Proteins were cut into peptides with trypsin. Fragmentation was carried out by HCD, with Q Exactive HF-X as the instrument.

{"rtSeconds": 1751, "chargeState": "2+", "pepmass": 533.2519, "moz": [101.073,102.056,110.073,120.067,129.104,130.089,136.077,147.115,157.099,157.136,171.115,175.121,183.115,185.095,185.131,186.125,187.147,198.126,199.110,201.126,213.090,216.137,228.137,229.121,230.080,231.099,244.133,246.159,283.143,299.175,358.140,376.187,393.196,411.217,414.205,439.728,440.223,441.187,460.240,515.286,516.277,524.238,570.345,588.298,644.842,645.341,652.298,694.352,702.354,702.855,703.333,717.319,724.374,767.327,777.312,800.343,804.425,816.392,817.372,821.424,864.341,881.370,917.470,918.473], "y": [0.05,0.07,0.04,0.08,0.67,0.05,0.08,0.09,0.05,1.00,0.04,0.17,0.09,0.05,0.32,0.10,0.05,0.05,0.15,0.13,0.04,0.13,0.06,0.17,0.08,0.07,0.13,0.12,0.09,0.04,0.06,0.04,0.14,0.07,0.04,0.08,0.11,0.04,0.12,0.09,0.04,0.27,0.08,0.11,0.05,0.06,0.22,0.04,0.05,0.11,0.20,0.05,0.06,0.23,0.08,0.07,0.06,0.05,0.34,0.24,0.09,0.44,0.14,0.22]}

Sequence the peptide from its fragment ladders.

Taking the precursor at m/z 533.2519 with its charge of 2+, we get a neutral mass of 1064.489 Da.

y series, read from the C-terminus, beginning at water plus a proton (19.018):
y1 175.121: +156.103 = R
y2 246.159: +71.038 = A
y3 393.196: +147.037 = M(+15.99)
y4 524.238: +131.042 = M
y5 652.298: +128.060 = Q
y6 767.327: +115.029 = D
y7 881.370: +114.043 = N
From the last y ion to the whole peptide (MH+): 184.13 = possibly A + L/I (order not shown)

b fragments, read from the N-terminus, starting with one proton (1.007):
b2 185.131: +184.124 = possibly A + L/I (order not shown)
b3 299.175: +114.044 = N
b4 414.205: +115.030 = D

Partial sequence: <gap 184.124>NDQMM(+15.99)AR.

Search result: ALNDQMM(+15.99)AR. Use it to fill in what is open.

Gap 184.124 -> AL (184.121)
The whole peptide comes to 1064.474 Da, against 1064.489 measured.

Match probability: 0.90
Other possibilities: ALNDQM(+15.99)MAR (confidence 0.05)
Assignments for the first candidate: 101.073 imm(Q), 157.136 a2, 175.121 y1, 185.131 b2, 246.159 y2, 299.175 b3, 358.140 internal NDQ, 393.196 y3, 414.205 b4, 441.187 y7^2+, 460.240 y4-CH4SO, 524.238 y4, 588.298 y5-CH4SO, 652.298 y5, 767.327 y6, 817.372 y7-CH4SO, 864.341 y7-NH3, 881.370 y7